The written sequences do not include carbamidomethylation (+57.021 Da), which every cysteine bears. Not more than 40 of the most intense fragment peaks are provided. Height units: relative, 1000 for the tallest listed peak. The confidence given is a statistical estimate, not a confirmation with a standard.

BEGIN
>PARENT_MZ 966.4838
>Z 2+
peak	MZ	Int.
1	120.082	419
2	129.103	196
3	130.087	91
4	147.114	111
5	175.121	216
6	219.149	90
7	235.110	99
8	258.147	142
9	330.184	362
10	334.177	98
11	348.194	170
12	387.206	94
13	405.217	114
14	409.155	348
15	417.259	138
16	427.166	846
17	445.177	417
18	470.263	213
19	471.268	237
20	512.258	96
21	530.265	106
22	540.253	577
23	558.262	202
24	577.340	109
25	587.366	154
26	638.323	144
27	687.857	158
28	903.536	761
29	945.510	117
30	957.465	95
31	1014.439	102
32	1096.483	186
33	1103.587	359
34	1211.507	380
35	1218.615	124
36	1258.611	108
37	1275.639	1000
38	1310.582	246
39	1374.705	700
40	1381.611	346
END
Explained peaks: y1 = 175.121, y3 = 417.259, y5 = 587.366, y8 = 945.510, y10 = 1103.587, y11 = 1218.615, y12 = 1275.639, y12^2+ = 638.323, y13 = 1374.705, y13^2+ = 687.857, b4 = 445.177, b5 = 558.262, y12-NH3 = 1258.611, b4-H2O = 427.166, b5-H2O = 540.253, a5 = 530.265
Candidate sequences:
  [Glu->pyro-Glu]-EMTTIVGDGTTQEAVNKR - 70%
  other - 30%

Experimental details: The biological material was derived from Arabidopsis thaliana. Experimental condition: strain: Col-0; genotype: wild type; material: seedlings (cotyledons); treatment: lincomycin; time: 6 days after sowing; extract: soluble protein fraction. For digestion, trypsin was used. These spectra were measured on Q Exactive.